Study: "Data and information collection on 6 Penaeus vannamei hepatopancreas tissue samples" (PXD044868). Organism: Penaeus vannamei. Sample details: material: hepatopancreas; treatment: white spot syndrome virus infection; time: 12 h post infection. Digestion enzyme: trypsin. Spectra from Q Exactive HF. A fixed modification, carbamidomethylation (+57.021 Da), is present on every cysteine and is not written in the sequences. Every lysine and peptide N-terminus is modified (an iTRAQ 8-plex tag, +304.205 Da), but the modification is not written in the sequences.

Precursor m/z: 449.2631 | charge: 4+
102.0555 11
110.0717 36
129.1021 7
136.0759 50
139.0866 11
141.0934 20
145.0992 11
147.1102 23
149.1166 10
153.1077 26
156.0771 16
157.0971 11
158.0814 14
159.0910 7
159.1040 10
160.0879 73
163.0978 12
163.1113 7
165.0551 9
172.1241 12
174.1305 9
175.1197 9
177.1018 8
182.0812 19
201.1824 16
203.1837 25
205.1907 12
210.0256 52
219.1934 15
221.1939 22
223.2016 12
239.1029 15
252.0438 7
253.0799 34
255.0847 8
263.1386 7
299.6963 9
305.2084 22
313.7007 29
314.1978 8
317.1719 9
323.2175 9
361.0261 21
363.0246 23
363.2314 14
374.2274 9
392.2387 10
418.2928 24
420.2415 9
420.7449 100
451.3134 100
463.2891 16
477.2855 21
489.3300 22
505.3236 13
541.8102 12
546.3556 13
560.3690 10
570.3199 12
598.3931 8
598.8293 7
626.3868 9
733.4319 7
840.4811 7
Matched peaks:
| m/z | ion |
|---|---|
| 451.3134 | y1 |
| 299.6963 | y2^2+ |
| 418.2928 | b1 |
| 489.3300 | b2 |
| 626.3868 | b3 |
| 313.7007 | b3^2+ |
| 363.2314 | b4^2+ |
| 840.4811 | b5 |
| 420.7449 | b5^2+ |
| 477.2855 | b6^2+ |
| 541.8102 | b7^2+ |
| 570.3199 | b8^2+ |
| 598.8293 | b9^2+ |
| 102.0555 | imm(E) |
| 110.0717 | imm(H) |
| 305.2084 | whole tag |
Candidate: IAHVDIEGGFK - 99%
Mass error: -3.6 ppm
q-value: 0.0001
Termini: one end was not made by the enzyme
Stretches of unproven order: none